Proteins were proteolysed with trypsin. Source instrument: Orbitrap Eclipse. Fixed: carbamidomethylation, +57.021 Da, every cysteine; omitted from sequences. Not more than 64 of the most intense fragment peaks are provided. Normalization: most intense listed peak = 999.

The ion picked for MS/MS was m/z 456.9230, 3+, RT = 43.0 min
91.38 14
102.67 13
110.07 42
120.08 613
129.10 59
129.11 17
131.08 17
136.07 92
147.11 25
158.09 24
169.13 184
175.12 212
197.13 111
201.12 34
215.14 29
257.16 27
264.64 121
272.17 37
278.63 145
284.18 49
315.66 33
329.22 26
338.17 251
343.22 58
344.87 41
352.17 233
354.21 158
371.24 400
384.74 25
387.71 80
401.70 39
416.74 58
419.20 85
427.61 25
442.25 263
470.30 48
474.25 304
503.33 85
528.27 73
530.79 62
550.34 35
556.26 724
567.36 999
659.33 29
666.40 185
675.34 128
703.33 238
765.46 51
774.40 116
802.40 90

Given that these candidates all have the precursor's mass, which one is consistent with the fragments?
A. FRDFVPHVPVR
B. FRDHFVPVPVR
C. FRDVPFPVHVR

Answer: B

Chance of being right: 0.99
Fragment matches: 567.36 y5; 556.26 b4; 120.08 immonium F; 371.24 y3; 703.33 b5; 352.17 b5^2+; 175.12 y1; 169.13 int(VP-28); 354.21 y3-17; 278.63 b4^2+; 675.34 a5; 774.40 a6; 197.13 int(VP); 802.40 b6; 419.20 b3; 528.27 a4; 284.18 y5^2+; 470.30 y4; 110.07 immonium H; 401.70 b6^2+; 257.16 y2-17; 158.09 y1-17